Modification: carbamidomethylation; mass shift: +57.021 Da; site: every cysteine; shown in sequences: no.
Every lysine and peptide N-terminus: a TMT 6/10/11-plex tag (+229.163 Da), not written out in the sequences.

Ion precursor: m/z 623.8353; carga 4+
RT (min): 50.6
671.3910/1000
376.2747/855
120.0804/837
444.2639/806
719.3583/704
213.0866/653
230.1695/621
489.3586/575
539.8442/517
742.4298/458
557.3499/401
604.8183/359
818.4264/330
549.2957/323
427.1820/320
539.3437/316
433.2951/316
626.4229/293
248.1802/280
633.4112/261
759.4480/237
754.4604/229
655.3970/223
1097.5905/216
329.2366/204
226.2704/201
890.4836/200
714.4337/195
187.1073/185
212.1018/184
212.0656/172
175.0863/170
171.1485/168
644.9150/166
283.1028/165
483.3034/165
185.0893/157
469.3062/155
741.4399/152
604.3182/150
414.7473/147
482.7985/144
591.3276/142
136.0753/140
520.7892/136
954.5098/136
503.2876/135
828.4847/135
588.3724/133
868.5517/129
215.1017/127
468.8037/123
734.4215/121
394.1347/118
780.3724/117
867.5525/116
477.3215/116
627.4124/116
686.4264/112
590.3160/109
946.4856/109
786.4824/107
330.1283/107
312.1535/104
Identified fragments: [(671.39, "b4"), (376.27, "y1"), (444.26, "b2"), (213.09, "int. PD"), (230.17, "intact tag"), (489.36, "y2"), (742.43, "b5"), (557.35, "b3"), (604.82, "y8-NH3²⁺"), (818.43, "y12-H2O²⁺"), (549.30, "y7²⁺"), (427.18, "int. PDVD"), (539.34, "b3-H2O"), (626.42, "y3"), (1097.59, "y7"), (329.24, "b1"), (714.43, "a5"), (187.11, "int. DV-CO"), (604.32, "y8-H2O²⁺"), (414.75, "y4²⁺"), (520.79, "y6²⁺"), (954.51, "b7"), (828.48, "y4"), (215.10, "int. DV"), (330.13, "int. DVD"), (312.15, "int. PDV")]
What it could be:
- VDINAPDVDVQGPDW(ox)HLK [0.90]
Modified residues: oxidation on W15
Calculated mass: 2491.3113 Da
Precursor mass error: +0.3 ppm
Share of listed intensity explained: 54%
Cleavages seen: 12 of 17
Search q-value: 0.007
Protein: Neuroblast differentiation-associated protein AHNAK (AHNAK, Q09666)
Neutral mass: 2491.312 Da
Stretches of unproven order: P6-D7, V8-Q11, P13-D14

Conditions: Biological source: Homo sapiens. Sample details: strain: SaOS-2; material: osteosarcoma cells; tmt mix: MST4 overexpression and empty vector control, three replicates each. Digested with trypsin. MS instrument: Orbitrap Fusion | fragmentation: HCD.